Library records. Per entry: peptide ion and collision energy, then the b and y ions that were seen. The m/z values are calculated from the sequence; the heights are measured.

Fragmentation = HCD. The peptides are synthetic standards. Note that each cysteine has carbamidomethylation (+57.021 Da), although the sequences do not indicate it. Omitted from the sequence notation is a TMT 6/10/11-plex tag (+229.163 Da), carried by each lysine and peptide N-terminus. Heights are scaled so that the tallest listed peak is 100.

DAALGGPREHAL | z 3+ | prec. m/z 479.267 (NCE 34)
132.102,15% y1
203.139,15% y2
340.198,1% y3
345.197,6% b1
361.701,1% y6²⁺
390.212,1% y7²⁺
416.234,15% b2
418.722,3% y8²⁺
469.241,1% y4
475.264,1% y9²⁺
484.280,15% b8²⁺
487.271,58% b3
548.801,81% b9²⁺
600.355,8% b4
617.331,100% b10²⁺
652.849,12% b11²⁺
657.377,4% b5
714.398,3% b6
722.394,2% y6
779.416,2% y7
836.437,11% y8
949.521,1% y9

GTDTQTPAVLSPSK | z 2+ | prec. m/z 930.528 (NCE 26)
287.192,5% b1
376.276,19% y1
388.239,8% b2
463.308,3% y2
503.266,90% b3
560.361,100% y3
604.314,16% b4
647.393,77% y4
732.373,37% b5
760.477,45% y5
833.420,83% b6
859.545,14% y6
1001.510,19% b8
1027.635,95% y8
1100.578,40% b9
1128.683,22% y9
1213.663,43% b10
1256.741,10% y10
1300.695,40% b11
1357.789,42% y11
1472.816,3% y12
1484.779,5% b13

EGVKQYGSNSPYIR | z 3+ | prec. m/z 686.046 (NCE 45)
175.119,100% y1
288.203,11% y2
359.213,39% b1
416.234,51% b2
436.784,29% b4²⁺
451.266,5% y3
500.813,36% b5²⁺
515.303,35% b3
548.319,37% y4
582.345,17% b6²⁺
610.856,21% b7²⁺
635.351,18% y5
654.372,18% b8²⁺
711.393,37% b9²⁺
749.394,7% y6
754.909,10% b10²⁺
836.426,10% y7
849.462,4% y13²⁺
872.561,4% b4
893.448,22% y8
941.509,2% b13²⁺
1000.619,3% b5
1056.511,18% y9
1184.569,12% y10
1541.827,5% y11

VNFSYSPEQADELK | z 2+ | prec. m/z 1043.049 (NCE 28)
329.239,60% b1
376.276,80% y1
443.282,40% b2
489.360,40% y2
590.350,40% b3
618.402,100% y3
677.382,40% b4
733.429,20% y4
804.466,20% y5
840.445,60% b5
927.477,80% b6
932.525,20% y6
1158.620,60% y8
1245.652,40% y9

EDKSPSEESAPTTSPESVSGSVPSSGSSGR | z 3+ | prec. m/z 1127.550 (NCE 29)
175.119,2% y1
232.140,2% y2
319.172,3% y3
359.213,3% b1
406.204,2% y4
416.252,2% b3²⁺
459.768,5% b4²⁺
463.226,5% y5
474.240,17% b2
550.258,5% y6
551.811,3% b6²⁺
616.332,12% b7²⁺
637.290,3% y7
680.853,23% b8²⁺
724.369,33% b9²⁺
734.343,100% y8
738.850,13% y16²⁺
759.888,97% b10²⁺
782.366,3% y17²⁺
808.414,8% b11²⁺
831.498,3% b3
833.411,12% y9
858.938,22% b12²⁺
909.462,23% b13²⁺
918.530,8% b4
920.443,8% y10
931.940,28% y20²⁺
952.978,42% b14²⁺
967.458,3% y21²⁺
977.465,22% y11
1064.497,60% y12
1066.026,15% b16²⁺
1109.542,12% b17²⁺
1159.076,13% b18²⁺
1163.565,13% y13
1202.592,7% b19²⁺
1231.103,3% b20²⁺
1231.657,8% b7
1250.597,20% y14
1274.619,8% b21²⁺
1324.153,20% b22²⁺
1360.700,10% b8
1379.640,5% y15
1447.732,12% b9
1454.204,7% y28²⁺
1459.711,3% b25²⁺
1476.693,63% y16
1518.769,45% b10
1563.724,22% y17
1603.765,2% b29²⁺
1664.772,8% y18
1716.869,3% b12
1765.820,3% y19
1817.917,2% b13
1862.873,23% y20
1933.910,2% y21

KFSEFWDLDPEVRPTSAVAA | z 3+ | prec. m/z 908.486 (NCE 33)
161.092,9% y2
294.218,2% b1²⁺
367.752,2% b2²⁺
411.268,3% b3²⁺
475.789,26% b4²⁺
549.323,23% b5²⁺
587.428,3% b1
616.330,1% y7
642.363,12% b6²⁺
699.877,85% b7²⁺
734.497,2% b2
756.419,14% b8²⁺
772.431,3% y8
813.932,100% b9²⁺
821.529,1% b3
862.458,1% b10²⁺
871.500,13% y9
926.980,5% b11²⁺
950.571,4% b4
976.514,1% b12²⁺
1000.542,1% y10
1097.595,65% y11
1197.131,1% b16²⁺
1212.622,8% y12
1232.649,6% b17²⁺
1282.183,3% b18²⁺
1283.719,5% b6
1325.706,6% y13
1398.746,2% b7
1440.733,4% y14
1626.857,4% b9